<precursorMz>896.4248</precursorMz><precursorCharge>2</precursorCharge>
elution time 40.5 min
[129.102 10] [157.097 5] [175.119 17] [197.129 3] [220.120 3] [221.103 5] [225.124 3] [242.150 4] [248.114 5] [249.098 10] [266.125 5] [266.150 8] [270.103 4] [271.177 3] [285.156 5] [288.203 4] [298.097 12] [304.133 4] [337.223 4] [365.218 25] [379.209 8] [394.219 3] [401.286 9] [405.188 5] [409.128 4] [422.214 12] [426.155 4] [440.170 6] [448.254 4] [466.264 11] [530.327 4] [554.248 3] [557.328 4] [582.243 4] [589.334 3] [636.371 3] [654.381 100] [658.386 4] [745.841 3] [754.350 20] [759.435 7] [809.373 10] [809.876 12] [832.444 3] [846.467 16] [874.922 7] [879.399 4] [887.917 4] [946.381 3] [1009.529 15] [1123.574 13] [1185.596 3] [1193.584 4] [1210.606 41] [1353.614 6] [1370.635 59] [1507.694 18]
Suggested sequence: [Carbamyl]-IQHC[Carbamidomethyl]SNYSTQELLR
Confidence: almost certain
Mods: carbamylation on the N-terminus and carbamidomethylation on C4
Chemical formula: C74H118N24O26S
Share of listed intensity explained: 60%
Backbone bonds with an ion: 13 of 13
Species: Homo sapiens
Neutral mass: 1790.835 Da
Order not fixed by the main ion series: none
Labelled peaks:
[129.102 10][a1+] [157.097 5][b1+] [175.119 17][y1+] [197.129 3][unassigned] [220.120 3][unassigned] [221.103 5][unassigned] [225.124 3][unassigned] [242.150 4][unassigned] [248.114 5][unassigned] [249.098 10][unassigned] [266.125 5][QH internal] [266.150 8][unassigned] [270.103 4][HC[Carbamidomethyl]-CO internal] [271.177 3][y2-NH3+] [285.156 5][b2+] [288.203 4][y2+] [298.097 12][HC[Carbamidomethyl] internal] [304.133 4][unassigned] [337.223 4][unassigned] [365.218 25][unassigned] [379.209 8][unassigned] [394.219 3][a3+] [401.286 9][y3+] [405.188 5][b3-NH3+] [409.128 4][unassigned] [422.214 12][b3+] [426.155 4][QHC[Carbamidomethyl] internal] [440.170 6][unassigned] [448.254 4][unassigned] [466.264 11][unassigned] [530.327 4][y4+] [554.248 3][a4+] [557.328 4][unassigned] [582.243 4][b4+] [589.334 3][unassigned] [636.371 3][unassigned] [654.381 100][unassigned] [658.386 4][y5+] [745.841 3][y12-NH3++] [754.350 20][y12++] [759.435 7][y6+] [809.373 10][b13++] [809.876 12][b13++ M+1] [832.444 3][unassigned] [846.467 16][y7+] [874.922 7][unassigned] [879.399 4][unassigned] [887.917 4][precursor-NH3++] [946.381 3][b7+] [1009.529 15][y8+] [1123.574 13][y9+] [1185.596 3][unassigned] [1193.584 4][y10-NH3+] [1210.606 41][y10+] [1353.614 6][y11-NH3+] [1370.635 59][y11+] [1507.694 18][y12+]

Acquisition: The sample under study is from Homo sapiens. Precursor fragmentation: HCD.